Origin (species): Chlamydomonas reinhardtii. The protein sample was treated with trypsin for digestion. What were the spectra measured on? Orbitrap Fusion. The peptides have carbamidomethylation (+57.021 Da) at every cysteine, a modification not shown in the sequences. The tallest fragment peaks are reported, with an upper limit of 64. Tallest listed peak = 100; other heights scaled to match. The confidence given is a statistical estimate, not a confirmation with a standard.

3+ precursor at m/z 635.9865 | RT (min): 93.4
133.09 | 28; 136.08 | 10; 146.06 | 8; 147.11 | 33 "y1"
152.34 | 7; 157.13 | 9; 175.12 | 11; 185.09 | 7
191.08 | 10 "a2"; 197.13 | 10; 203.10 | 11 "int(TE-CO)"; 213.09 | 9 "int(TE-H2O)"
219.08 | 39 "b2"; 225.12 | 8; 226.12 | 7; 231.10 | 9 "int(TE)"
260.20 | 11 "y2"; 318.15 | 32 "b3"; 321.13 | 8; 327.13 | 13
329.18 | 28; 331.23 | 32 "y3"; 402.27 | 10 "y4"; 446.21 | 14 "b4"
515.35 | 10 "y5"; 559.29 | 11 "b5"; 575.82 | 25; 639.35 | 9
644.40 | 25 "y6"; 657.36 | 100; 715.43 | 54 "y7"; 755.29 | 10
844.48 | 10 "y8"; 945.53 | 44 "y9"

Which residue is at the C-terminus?
Lysine, symbol K.

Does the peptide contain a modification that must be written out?
Yes (oxidation on M1).

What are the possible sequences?
M(+15.99)AVQIDGTETEAELAAIK, very high

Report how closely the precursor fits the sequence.
-1.3 ppm, based on a calculated m/z of 635.9873.